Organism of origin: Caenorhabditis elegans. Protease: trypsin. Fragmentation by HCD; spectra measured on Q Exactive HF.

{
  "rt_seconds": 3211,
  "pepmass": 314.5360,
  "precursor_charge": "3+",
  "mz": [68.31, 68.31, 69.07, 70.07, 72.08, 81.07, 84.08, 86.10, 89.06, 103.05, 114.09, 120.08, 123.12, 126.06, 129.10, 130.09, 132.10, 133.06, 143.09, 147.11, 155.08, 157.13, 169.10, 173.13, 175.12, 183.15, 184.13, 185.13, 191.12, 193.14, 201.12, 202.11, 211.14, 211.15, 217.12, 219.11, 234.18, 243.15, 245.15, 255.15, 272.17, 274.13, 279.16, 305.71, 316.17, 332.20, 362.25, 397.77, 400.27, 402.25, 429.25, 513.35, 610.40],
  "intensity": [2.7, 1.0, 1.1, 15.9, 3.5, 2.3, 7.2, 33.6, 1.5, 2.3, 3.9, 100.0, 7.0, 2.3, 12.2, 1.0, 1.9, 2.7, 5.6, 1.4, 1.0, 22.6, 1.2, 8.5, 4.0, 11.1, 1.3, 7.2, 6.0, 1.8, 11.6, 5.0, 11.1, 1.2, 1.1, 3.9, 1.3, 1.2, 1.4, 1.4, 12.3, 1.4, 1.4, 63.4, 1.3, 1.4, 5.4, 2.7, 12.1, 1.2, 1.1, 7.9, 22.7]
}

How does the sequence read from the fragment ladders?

In neutral form, the 3+ precursor at m/z 314.5360 has a mass of 940.586 Da.

Stepping through the y ions from the C-terminus, beginning from water plus a proton (19.018):
y1 175.12: +156.10 = R
y2 272.17: +97.05 = P
y3 400.27: +128.10 = K
y4 513.35: +113.08 = L/I
y5 610.40: +97.05 = P
Subtracting the last y ion from MH+: 331.19 = residues left unassigned

Starting from a proton (1.007), the b series reads from the N-terminus:
b2 219.11: +218.10 = a gap that may be A + F (this step gives no order)
b3 332.20: +113.09 = L/I
b4 429.25: +97.05 = P

What the steps support is <gap 218.10>LPLKPR; they leave the rest open. Any L could be I.

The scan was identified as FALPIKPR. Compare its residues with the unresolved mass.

- FA: calculated 218.106, observed 218.10
Its calculated mass is 940.586 Da, and the precursor gives 940.586.

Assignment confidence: 99%
Peak annotations:
- y1, 175.12
- y2, 272.17
- y3, 400.27
- y4, 513.35
- y5, 610.40
- y5++, 305.71
- y6++, 362.25
- y7++, 397.77
- b2, 219.11
- b3, 332.20
- b4, 429.25
- y2-NH3, 255.15
- a2, 191.12
- AL-CO internal, 157.13
- LP-CO internal, 183.15
- AL internal, 185.13
- LP internal, 211.14
- immonium P, 70.07
- immonium K-NH3, 84.08
- immonium L/I, 86.10
- immonium F, 120.08